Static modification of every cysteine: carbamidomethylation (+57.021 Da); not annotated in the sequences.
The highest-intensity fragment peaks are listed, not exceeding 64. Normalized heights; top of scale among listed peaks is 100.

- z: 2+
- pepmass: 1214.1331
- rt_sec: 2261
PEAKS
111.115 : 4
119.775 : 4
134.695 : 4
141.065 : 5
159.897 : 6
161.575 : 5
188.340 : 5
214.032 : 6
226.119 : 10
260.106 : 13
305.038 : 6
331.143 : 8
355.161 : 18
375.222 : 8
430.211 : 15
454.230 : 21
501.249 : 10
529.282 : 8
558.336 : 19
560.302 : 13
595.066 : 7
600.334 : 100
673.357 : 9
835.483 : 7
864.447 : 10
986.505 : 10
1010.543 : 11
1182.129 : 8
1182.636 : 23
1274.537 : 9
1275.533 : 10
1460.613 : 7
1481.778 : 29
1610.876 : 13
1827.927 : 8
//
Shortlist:
- VAMQVAAM[Oxidation]KPVALDEASVPQEVK (0.90)
Error: -1.3 ppm; Bonds covered: 6 of 22; Protein's organism: Prevotella intermedia; Order taken from the database: V1-Q4, A6-K9, P10-D14, E15-V18, P19-Q20, E21-K23
Ion assignments: y3+ at 375.222 | y5+ at 600.334 | y9+ at 986.505 | y14+ at 1481.778 | b4+ at 430.211 | b5+ at 529.282 | b18+ at 1827.927 | p-CH4SO++ at 1182.129 | AMQ internal at 331.143 | PQE internal at 355.161 | VPQE internal at 454.230 | p-CH4SO++ isotope at 1182.636

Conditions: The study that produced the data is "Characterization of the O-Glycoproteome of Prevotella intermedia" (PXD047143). Sample origin: Prevotella intermedia ATCC 25611 = DSM 20706. Recorded for this sample: strain: ATCC 25611. Proteins were subjected to digestion with trypsin. The measurements were made on Orbitrap Fusion Lumos.